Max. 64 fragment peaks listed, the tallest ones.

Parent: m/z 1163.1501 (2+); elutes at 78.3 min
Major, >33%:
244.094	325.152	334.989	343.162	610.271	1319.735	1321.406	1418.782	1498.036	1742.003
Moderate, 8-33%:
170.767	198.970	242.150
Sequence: ENVLQPLLVSTSAIELAAETVK
Reliability: uncertain
Precursor neutral mass: 2324.286 Da
Ion assignments:
1418.782 y_14
1742.003 y_17
244.094 b_2
343.162 b_3
325.152 b_3-H2O
242.150 internal-LQ

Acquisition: Organism(s): Fusarium graminearum. Conditions of this sample: extract: stress granule-enriched fraction. Protease: trypsin. Tandem mass spectra were obtained on Q Exactive.